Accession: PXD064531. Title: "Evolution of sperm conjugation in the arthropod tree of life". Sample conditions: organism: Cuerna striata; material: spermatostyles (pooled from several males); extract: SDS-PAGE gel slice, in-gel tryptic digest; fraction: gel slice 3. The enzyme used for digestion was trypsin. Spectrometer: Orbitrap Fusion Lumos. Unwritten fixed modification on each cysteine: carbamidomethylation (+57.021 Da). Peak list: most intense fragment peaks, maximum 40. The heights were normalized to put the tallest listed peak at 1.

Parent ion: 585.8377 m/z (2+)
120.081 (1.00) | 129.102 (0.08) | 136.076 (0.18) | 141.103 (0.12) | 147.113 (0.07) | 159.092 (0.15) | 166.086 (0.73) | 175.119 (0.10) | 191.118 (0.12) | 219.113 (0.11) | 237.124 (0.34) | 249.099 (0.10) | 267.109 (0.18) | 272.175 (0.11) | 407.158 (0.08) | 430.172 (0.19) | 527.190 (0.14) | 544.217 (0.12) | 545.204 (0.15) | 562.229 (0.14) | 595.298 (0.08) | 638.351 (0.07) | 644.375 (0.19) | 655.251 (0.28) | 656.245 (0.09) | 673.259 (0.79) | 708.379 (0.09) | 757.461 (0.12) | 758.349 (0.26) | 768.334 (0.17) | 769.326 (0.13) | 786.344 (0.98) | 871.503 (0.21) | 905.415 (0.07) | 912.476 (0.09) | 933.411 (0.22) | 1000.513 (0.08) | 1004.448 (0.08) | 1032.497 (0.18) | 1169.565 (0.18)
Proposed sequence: LWNLGPPFVK 0.90
Molecular formula: C59H87N13O12
Calculated monoisotopic mass: 1169.6597 Da
Error: +1.0 ppm
Explained intensity: 23%
From protein: Dynein axonemal intermediate chain 4 (g.31867, A0A1B6GFQ3)
Measured neutral mass: 1169.661 Da
Fragment ions:
120.081 (1.00) Imm-F | 129.102 (0.08) y1-H2O | 136.076 (0.18) none | 141.103 (0.12) none | 147.113 (0.07) y1 | 159.092 (0.15) Imm-W | 166.086 (0.73) none | 175.119 (0.10) none | 191.118 (0.12) none | 219.113 (0.11) none | 237.124 (0.34) none | 249.099 (0.10) none | 267.109 (0.18) none | 272.175 (0.11) a2 | 407.158 (0.08) none | 430.172 (0.19) none | 527.190 (0.14) none | 544.217 (0.12) none | 545.204 (0.15) none | 562.229 (0.14) none | 595.298 (0.08) none | 638.351 (0.07) none | 644.375 (0.19) y6 | 655.251 (0.28) none | 656.245 (0.09) none | 673.259 (0.79) none | 708.379 (0.09) none | 757.461 (0.12) y7 | 758.349 (0.26) none | 768.334 (0.17) none | 769.326 (0.13) none | 786.344 (0.98) none | 871.503 (0.21) y8 | 905.415 (0.07) none | 912.476 (0.09) none | 933.411 (0.22) none | 1000.513 (0.08) none | 1004.448 (0.08) none | 1032.497 (0.18) none | 1169.565 (0.18) none